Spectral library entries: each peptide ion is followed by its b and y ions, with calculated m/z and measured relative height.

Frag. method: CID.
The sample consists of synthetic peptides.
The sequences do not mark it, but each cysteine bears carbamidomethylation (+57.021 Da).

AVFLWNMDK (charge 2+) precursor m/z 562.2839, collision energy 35
171.113	8	b2
254.115	1	y4++
262.140	5	y2
318.181	26	b3
347.155	1	y5++
393.180	5	y3
403.697	11	y6++
431.265	27	b4
477.231	92	y7++
507.223	19	y4
526.765	3	y8++
617.345	14	b5
693.302	74	y5
731.388	3	b6
806.387	36	y6
862.428	5	b7
953.455	100	y7
977.455	5	b8
1052.523	1	y8

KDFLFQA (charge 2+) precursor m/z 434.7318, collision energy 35
218.114	22	y2
244.129	4	b2
252.644	1	b4++
326.179	13	b5++
365.182	34	y3
390.208	100	b6++
391.198	49	b3
478.266	5	y4
504.282	77	b4
625.334	2	y5
651.350	92	b5
740.361	1	y6
779.409	60	b6

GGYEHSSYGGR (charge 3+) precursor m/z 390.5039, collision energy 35
115.050	6	b2
145.085	2	y3++
175.119	4	y1
226.616	19	y4++
232.140	7	y2
270.132	2	y5++
272.611	2	b5++
278.114	9	b3
289.162	100	y3
313.648	4	y6++
316.127	2	b6++
359.643	26	b7++
382.178	16	y7++
407.156	2	b4
441.175	21	b8++
446.699	63	y8++
452.225	44	y4
469.686	3	b9++
498.196	1	b10++
539.257	5	y5
544.215	5	b5
556.741	6	y10++
626.289	5	y6
631.247	2	b6
718.279	10	b7
763.348	1	y7
881.342	1	b8
938.364	1	b9

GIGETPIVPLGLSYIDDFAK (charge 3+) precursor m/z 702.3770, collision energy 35
218.150	2	y2
228.134	3	b3
298.140	6	y5++
354.682	2	y6++
357.177	2	b4
365.218	10	y3
436.213	7	y7++
458.225	5	b5
479.729	14	y8++
480.245	38	y4
536.271	15	y9++
564.782	13	y10++
595.272	71	y5
621.324	5	y11++
668.361	9	b7
669.851	32	y12++
708.356	79	y6
719.385	13	y13++
767.430	12	b8
864.483	4	b9
871.420	100	y7
939.498	67	y17++
958.452	99	y8
968.009	3	y18++
977.567	5	b10
1034.588	5	b11
1071.536	5	y9
1128.557	10	y10
1147.672	5	b12
1234.704	2	b13
1241.641	2	y11
1338.694	2	y12

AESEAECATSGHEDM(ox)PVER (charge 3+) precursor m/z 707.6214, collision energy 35
201.087	1	b2
202.119	1	y3++
288.119	2	b3
304.162	1	y2
324.163	1	y5++
381.676	1	y6++
403.230	1	y3
417.162	1	b4
446.197	1	y7++
488.199	2	b5
500.283	1	y4
514.727	1	y8++
543.238	3	y9++
586.754	7	y10++
615.738	1	b12++
617.241	2	b6
637.278	6	y11++
647.318	2	y5
672.796	5	y12++
737.773	1	b14++
752.811	17	y13++
762.345	1	y6
777.272	1	b7
811.291	1	b15++
817.333	28	y14++
848.309	1	b8
852.851	35	y15++
891.388	1	y7
909.351	1	b17++
917.373	14	y16++
949.357	1	b9
960.889	100	y17++
1028.447	1	y8
1036.389	1	b10
1085.468	1	y9
1093.410	1	b11
1172.500	1	y10
1230.469	1	b12
1344.585	1	y12
1359.512	1	b13
1474.539	1	b14
1621.574	1	b15

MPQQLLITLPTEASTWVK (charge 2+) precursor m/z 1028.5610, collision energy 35
357.159	2	b3
432.261	2	y3
485.218	7	b4
533.308	2	y4
566.306	1	y10++
598.302	12	b5
620.340	4	y5
673.372	1	y12++
691.377	6	y6
711.386	28	b6
786.456	1	y14++
820.420	3	y7
824.470	36	b7
850.485	2	y15++
914.514	3	y16++
921.468	3	y8
925.518	14	b8
963.041	6	y17++
1018.520	92	y9
1038.602	8	b9
1131.604	47	y10
1135.654	1	b10
1232.652	100	y11
1236.702	2	b11
1345.736	55	y12
1365.745	2	b12
1436.782	2	b13
1458.820	35	y13
1523.814	1	b14
1571.904	10	y14
1624.861	1	b15
1699.963	4	y15
1810.941	1	b16
1828.021	1	y16
1910.009	1	b17

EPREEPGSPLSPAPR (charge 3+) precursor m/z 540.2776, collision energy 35
172.108	1	y3++
175.119	1	y1
192.106	1	b3++
220.634	3	y4++
227.103	1	b2
264.150	3	y5++
272.172	2	y2
320.692	1	y6++
321.148	1	b5++
343.209	2	y3
369.219	100	y7++
369.674	100	b6++
383.204	1	b3
398.185	1	b7++
412.735	6	y8++
440.262	42	y4
441.246	29	y9++
441.701	29	b8++
489.772	5	y10++
490.228	7	b9++
512.246	2	b4
527.294	31	y5
546.770	2	b10++
554.293	1	y11++
590.286	22	b11++
618.815	1	y12++
638.812	1	b12++
640.378	8	y6
641.289	6	b5
674.331	1	b13++
696.865	1	y13++
722.857	1	b14++
737.430	26	y7
738.342	9	b6
795.363	2	b7
824.462	1	y8
881.484	1	y9
882.395	26	b8
978.537	1	y10
979.448	1	b9
1092.532	1	b10
1179.564	1	b11

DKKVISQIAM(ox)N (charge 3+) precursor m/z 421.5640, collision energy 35
122.568	1	b2++
133.061	7	y1
236.150	1	b4++
244.129	1	b2
280.096	3	y2
292.692	1	b5++
336.208	1	b6++
351.133	3	y3
372.224	2	b3
456.779	5	b8++
464.217	4	y4
471.293	1	b4
510.281	4	y9++
565.816	100	b10++
574.329	2	y10++
584.377	1	b5
592.276	1	y5
671.409	1	b6
679.308	1	y6
792.392	1	y7
799.467	1	b7
891.460	1	y8
912.551	1	b8
983.588	1	b9
1019.555	1	y9